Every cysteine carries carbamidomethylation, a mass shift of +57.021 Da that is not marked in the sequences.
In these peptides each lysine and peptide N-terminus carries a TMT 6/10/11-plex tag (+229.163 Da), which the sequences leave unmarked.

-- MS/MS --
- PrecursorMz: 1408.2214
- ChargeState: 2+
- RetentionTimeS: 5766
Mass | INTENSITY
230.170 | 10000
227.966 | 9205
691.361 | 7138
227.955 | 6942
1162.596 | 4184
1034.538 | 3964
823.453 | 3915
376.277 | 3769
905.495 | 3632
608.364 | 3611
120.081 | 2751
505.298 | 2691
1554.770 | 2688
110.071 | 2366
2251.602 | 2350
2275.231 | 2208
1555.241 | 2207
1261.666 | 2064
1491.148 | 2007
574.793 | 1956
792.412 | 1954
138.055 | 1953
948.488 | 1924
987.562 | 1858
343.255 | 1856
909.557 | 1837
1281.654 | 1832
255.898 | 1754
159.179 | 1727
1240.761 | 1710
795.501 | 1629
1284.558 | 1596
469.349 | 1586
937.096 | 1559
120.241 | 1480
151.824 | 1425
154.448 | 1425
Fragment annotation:
120.081  imm. F
230.170  cleaved tag
376.277  y1
505.298  b2
608.364  y3
691.361  b4
792.412  b5
823.453  y6
905.495  b6
1034.538  b7
1162.596  b8
1261.666  b9
1281.654  y10
1554.770  y12
Rank 1: QFADTLEQVCIDTIESGAMTK
Estimated probability: 0.99
Calculated monoisotopic mass: 2814.4185 Da; Error: +3.5 ppm; Precursor neutral mass: 2814.428 Da; Order taken from the database: Q1-F2, A3-D4, C10-I11, D12-E15, S16-A18, M19-T20

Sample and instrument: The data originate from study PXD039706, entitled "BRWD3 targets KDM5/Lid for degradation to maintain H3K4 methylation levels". The origin of the sample is Drosophila melanogaster. Sample details: material: embryos; time: 18-24 h after egg laying; extract: anti-HA immunoprecipitation; mixed conditions: BRWD3-HA IP and Oregon-R control IP, 3 replicates each. Protease for the digest: trypsin. How were the spectra acquired? On Orbitrap Fusion, using HCD.